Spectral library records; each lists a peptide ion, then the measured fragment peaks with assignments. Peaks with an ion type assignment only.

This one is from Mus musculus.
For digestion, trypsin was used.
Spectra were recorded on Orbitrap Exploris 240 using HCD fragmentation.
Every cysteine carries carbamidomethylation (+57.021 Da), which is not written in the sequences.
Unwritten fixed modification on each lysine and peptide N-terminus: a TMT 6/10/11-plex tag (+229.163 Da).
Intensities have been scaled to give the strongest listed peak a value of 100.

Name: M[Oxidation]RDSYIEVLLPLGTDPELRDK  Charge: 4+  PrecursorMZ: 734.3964
136.07 5 = immonium Y
183.15 12 = internal LP-CO
211.14 6 = internal LP
227.10 2 = internal PE
230.17 12 = whole tag
376.27 12 = y1
380.74 16 = y4 2+
484.23 9 = internal PLGTD
485.27 5 = y6-NH3 2+
491.30 5 = y2
493.79 100 = y6 2+
570.77 30 = b7 2+
611.30 2 = b8-H2O 2+
620.31 19 = b8 2+
630.33 12 = y9 2+
676.85 9 = b9 2+
686.87 13 = y10 2+
726.89 3 = y11-NH3 2+
743.45 3 = y4-NH3
760.47 3 = y4
791.94 6 = y12 2+
829.44 8 = b12-H2O 2+
848.48 2 = y13 2+
969.54 5 = y6-NH3
986.57 11 = y6
1076.54 14 = b7-CH4SO
1140.54 5 = b7
1175.60 8 = b8-CH4SO
1239.60 4 = b8
1259.66 4 = y9
1288.69 7 = b9-CH4SO
1352.68 3 = b9
1401.77 4 = b10-CH4SO
1469.79 3 = y11
Confidence: confident

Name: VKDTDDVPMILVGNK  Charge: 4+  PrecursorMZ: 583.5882
157.09 2 = internal VG
185.16 4 = internal LV-CO
201.10 5 = internal PM-CO
213.16 1 = internal LV
229.10 9 = internal PM
230.17 15 = whole tag
342.18 3 = internal PMI
376.27 10 = y1
401.26 8 = b3 2+
473.28 2 = y2-NH3
490.31 14 = y2
509.30 9 = b5 2+
529.32 1 = y3-H2O
530.30 4 = y3-NH3
547.33 62 = y3
557.80 3 = b6-H2O 2+
566.81 100 = b6 2+
607.34 3 = b7-H2O 2+
616.34 82 = b7 2+
629.37 1 = y4-NH3
646.40 25 = y4
664.87 46 = b8 2+
730.38 40 = b9 2+
759.48 7 = y5
786.93 3 = b10 2+
801.51 1 = b3
872.56 1 = y6
1132.61 12 = b6
1203.68 1 = a7
1231.67 10 = b7
1459.76 2 = b9
Confidence: confident

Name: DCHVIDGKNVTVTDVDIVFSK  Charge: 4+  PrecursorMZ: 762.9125
110.07 8 = immonium H
120.08 19 = immonium F
201.12 5 = internal VT
230.17 25 = whole tag
321.64 21 = b3 2+
345.19 5 = b1
371.18 22 = b4 2+
376.27 29 = y1
427.72 9 = b5 2+
431.17 4 = internal TDVD
463.30 44 = y2
485.23 7 = b6 2+
505.22 5 = b2
532.95 8 = b10 3+
566.63 7 = b11 3+
610.37 70 = y3
614.28 4 = a3
642.28 26 = b3
671.68 11 = b14 3+
709.43 26 = y4
717.89 14 = y11-H2O 2+
718.39 100 = y11-NH3 2+
741.34 14 = b4
743.04 8 = b16 3+
749.39 7 = b9 2+
798.92 7 = b10 2+
840.44 6 = b11-H2O 2+
849.44 9 = b11 2+
854.43 12 = b5
898.98 6 = b12 2+
937.54 6 = y6
969.45 15 = b6
1007.01 15 = b14 2+
1114.06 30 = b16 2+
1252.67 6 = y9
1366.69 5 = b8-NH3
1367.70 8 = b8-NH3 M+1
Confidence: confident

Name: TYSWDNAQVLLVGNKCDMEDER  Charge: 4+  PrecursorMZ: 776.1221
158.09 9 = y1-NH3
159.09 27 = immonium W
175.12 29 = y1
185.16 11 = internal VL-CO
186.08 6 = internal NA
199.18 8 = internal LL-CO
200.10 9 = internal AQ
200.14 6 = internal QV-CO
213.16 10 = internal VL
227.17 6 = internal LL
228.13 8 = internal QV
230.07 14 = internal DN
230.17 32 = whole tag
301.11 9 = internal DNA
304.16 95 = y2
314.14 7 = internal NAQ
331.21 10 = b1
419.18 8 = y3
494.27 27 = b2
553.31 7 = a3
563.29 14 = b3-H2O
581.30 67 = b3
679.26 38 = y5
713.31 7 = y9 2+
713.81 8 = y9 2+ M+1
739.39 11 = a4
741.82 64 = y10 2+
749.37 10 = b4-H2O
767.38 38 = b4
791.35 48 = y11 2+
794.28 6 = y6
847.89 39 = y12 2+
882.40 100 = b5
904.43 44 = y13 2+
953.96 20 = y14 2+
954.31 9 = y7
996.44 43 = b6
1009.49 7 = y15-NH3 2+
1018.00 8 = y15 2+
1067.48 35 = b7
1178.51 7 = b8-NH3
1195.54 27 = b8
1482.62 9 = y10
Confidence: confident

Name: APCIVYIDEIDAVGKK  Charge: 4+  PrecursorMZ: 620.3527
133.04 4 = immonium C(cam)
136.07 95 = immonium Y
201.12 5 = internal ID-CO
217.08 4 = internal DE-CO
229.11 11 = internal ID
230.17 57 = whole tag
245.07 11 = internal DE
249.16 16 = internal YI-CO
277.15 7 = internal YI
301.20 26 = b1
358.15 9 = internal IDE
376.27 78 = y1
392.18 11 = internal YID
395.77 31 = y3 2+
415.28 14 = internal GK
445.31 22 = y4 2+
480.83 58 = y5 2+
530.29 11 = a3
538.34 49 = y6 2+
558.28 70 = b3
594.88 36 = y7 2+
643.37 36 = a4
659.40 20 = y8 2+
671.36 100 = b4
716.91 48 = y9 2+
742.44 14 = a5
770.43 74 = b5
773.45 21 = y10 2+
790.54 15 = y3
854.98 10 = y11 2+
889.61 7 = y4
933.49 23 = b6
960.65 6 = y5
1075.67 11 = y6
Confidence: confident

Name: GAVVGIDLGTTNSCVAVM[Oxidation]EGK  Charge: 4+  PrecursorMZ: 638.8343
133.04 6 = immonium C(cam)
143.12 11 = internal AV-CO
159.07 4 = internal GT
171.11 12 = internal AV
201.12 8 = internal ID-CO
202.08 4 = internal NS
216.09 4 = internal TN
229.11 7 = internal ID
230.17 20 = whole tag
248.07 5 = internal SC
286.14 11 = internal GID
323.19 7 = y4-CH4SO 2+
330.23 4 = a2
355.19 7 = y4 2+
358.22 17 = b2
376.27 18 = y1
385.20 5 = internal VGID
429.30 9 = a3
433.29 46 = y2
457.29 47 = b3
528.36 4 = a4
544.32 7 = y3-H2O
556.36 43 = b4
562.33 46 = y3
613.38 91 = b5
645.37 46 = y4-CH4SO
698.46 8 = a6
709.36 28 = y4
726.46 23 = b6
744.43 24 = y5-CH4SO
808.43 11 = y5
815.47 31 = y6-CH4SO
841.48 100 = b7
879.47 14 = y6
914.53 8 = y7-CH4SO
954.57 15 = b8
1011.59 7 = b9
1161.59 4 = y9-CH4SO
Confidence: confident